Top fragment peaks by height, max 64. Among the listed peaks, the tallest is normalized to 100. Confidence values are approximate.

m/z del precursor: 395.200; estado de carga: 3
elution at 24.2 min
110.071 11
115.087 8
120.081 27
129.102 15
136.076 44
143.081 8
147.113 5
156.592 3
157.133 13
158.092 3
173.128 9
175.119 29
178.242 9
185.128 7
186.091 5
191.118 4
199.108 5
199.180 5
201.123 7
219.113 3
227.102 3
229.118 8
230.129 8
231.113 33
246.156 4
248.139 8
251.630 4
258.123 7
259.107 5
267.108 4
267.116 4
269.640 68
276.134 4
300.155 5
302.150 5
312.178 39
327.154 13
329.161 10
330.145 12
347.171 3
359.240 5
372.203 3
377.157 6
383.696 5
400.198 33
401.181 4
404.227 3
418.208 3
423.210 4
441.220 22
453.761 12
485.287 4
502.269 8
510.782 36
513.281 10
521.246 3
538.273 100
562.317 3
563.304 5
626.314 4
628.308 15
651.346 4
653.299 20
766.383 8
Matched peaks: y1 +R 175.119, y2 +H 312.178, y2^2+ 156.592, y3 +E 441.220, y4 +P 538.273, y4^2+ 269.640, y5 +D 653.299, y5^2+ 327.154, y6 +L 766.383, y6^2+ 383.696, b2 +QF 276.134, b3 +A 347.171, b4 +A 418.208, y1-NH3 158.092, y3-H2O 423.210, y4-NH3 521.246, b2-H2O 258.123, b2-NH3 259.107, b3-H2O 329.161, b3-NH3 330.145, b4-H2O 400.198, b4-NH3 401.181, b5-H2O 513.281, b6-H2O 628.308, a2 248.139, AA-CO internal 115.087, AA internal 143.081, AL-CO internal 157.133, AL internal 185.128, FA-CO internal 191.118, PE-CO internal 199.108, LD-CO internal 201.123, FA internal 219.113, PE internal 227.102, LD internal 229.118, EH internal 267.108, ALD internal 300.155, H immonium 110.071, F immonium 120.081
Candidate: QFAALDPEHR (near certain)
Mods: none
Calculated mass: 1182.5782 Da
Intensity explained: 69%
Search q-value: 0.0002
From protein: PHD finger protein 24 (PHF24, Q9UPV7)
Taxon: Homo sapiens
Precursor neutral mass: 1182.578 Da
Residues whose order the peaks leave open: Q1-F2

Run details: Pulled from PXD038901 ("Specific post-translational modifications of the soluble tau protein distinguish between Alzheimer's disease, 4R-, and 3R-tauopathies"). Species: Homo sapiens. The study asks whether post-translational modifications of soluble and aggregated tau distinguish Alzheimer's disease, 4R-tauopathies and 3R-tauopathies. Post mortem cortex from Alzheimer's disease, corticobasal degeneration, Pick's disease, frontotemporal lobar degeneration and non-demented control donors was split into sarkosyl-soluble and sarkosyl-insoluble fractions. These were analysed by untargeted and targeted LC-MS/MS. Recorded for this sample: material: post mortem brain cortex. The proteins underwent trypsin digestion. Peptides were fragmented with HCD and the spectra were recorded on Orbitrap Fusion Lumos.